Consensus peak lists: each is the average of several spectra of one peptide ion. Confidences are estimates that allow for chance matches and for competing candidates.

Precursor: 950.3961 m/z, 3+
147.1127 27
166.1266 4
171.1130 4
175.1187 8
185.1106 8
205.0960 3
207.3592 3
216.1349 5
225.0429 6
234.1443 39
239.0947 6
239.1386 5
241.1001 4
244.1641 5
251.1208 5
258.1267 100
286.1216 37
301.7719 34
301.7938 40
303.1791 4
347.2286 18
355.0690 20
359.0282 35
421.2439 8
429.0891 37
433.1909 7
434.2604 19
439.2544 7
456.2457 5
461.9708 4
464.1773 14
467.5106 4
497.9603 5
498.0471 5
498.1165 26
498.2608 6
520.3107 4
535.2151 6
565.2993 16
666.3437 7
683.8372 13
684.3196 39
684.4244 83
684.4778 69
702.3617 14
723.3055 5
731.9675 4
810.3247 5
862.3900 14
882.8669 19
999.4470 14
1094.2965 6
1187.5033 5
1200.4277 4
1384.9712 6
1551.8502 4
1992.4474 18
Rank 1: T(ph)ATFMPKPMFGDNGSGMHC(cam)HMSLSK (uncertain) / TAT(ph)FMPKPMFGDNGSGMHC(cam)HMSLSK (outside chance)
Source protein: Glutamine synthetase (glnA, P0A9C5)
Residues: 253-277
Species: Escherichia coli
Interpreted peaks (top candidate): 234.14 y2, 147.11 y1, 882.87 y16²⁺, 434.26 y4, 347.23 y3, 565.30 y5, 862.39 y7, 999.45 y8, 702.36 y6, 433.19 PMFG internal, 723.31 y13²⁺, 216.13 y2-H2O, 1187.50 y10

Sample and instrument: The sample is from Escherichia coli. Fragmentation method: HCD.